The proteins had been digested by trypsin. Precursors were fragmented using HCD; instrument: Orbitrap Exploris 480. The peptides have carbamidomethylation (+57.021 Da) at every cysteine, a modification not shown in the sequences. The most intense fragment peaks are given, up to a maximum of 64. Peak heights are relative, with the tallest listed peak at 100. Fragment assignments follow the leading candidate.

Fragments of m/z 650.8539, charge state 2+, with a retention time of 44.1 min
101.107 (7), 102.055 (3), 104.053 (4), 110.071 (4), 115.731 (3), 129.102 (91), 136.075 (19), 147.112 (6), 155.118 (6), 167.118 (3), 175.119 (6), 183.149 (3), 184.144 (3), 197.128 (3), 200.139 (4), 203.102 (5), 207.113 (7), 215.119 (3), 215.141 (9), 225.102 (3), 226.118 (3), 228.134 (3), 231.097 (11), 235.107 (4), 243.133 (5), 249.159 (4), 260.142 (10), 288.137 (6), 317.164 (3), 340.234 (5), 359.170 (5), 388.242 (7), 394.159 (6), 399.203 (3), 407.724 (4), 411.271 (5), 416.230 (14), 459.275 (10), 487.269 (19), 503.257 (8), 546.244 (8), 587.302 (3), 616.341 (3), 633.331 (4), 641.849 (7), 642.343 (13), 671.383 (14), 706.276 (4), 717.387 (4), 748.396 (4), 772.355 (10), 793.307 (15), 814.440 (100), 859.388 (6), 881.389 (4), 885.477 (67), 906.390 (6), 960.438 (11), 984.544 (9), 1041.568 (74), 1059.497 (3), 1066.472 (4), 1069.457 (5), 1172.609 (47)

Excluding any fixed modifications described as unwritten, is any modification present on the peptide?
None.

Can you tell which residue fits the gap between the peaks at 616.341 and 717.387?
The residue matching the gap of 101.046 is threonine (T), residue mass 101.048.

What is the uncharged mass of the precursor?
The calculation (m/z − 1.00728) × 2 returns 1299.693 Da.

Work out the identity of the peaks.
175.119 -> y1 | 503.257 -> y5 | 616.341 -> y6 | 717.387 -> y7 | 814.440 -> y8 | 407.724 -> y8 2+ | 984.544 -> y10 | 1041.568 -> y11 | 1172.609 -> y12 | 260.142 -> b2 | 317.164 -> b3 | 416.230 -> b4 | 487.269 -> b5 | 885.477 -> b9 | 399.203 -> b4-NH3 | 101.107 -> a1 | 459.275 -> a5 | 641.849 -> prec-H2O 2+ | 642.343 -> prec-NH3 2+ | 228.134 -> internal-GVA | 288.137 -> internal-MGV | 104.053 -> immonium M

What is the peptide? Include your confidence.
KMGVAPTISGPSR
Estimated probability: 99%
Alternative assignments: nothing close
Another precursor seems to contribute: TEYISCPGCGR, charge 2, m/z 650.27; its peaks: 231.097 -> b2 | 394.159 -> b3 | 546.244 -> y5 | 706.276 -> y6 | 793.307 -> y7 | 906.390 -> y8 | 1069.457 -> y9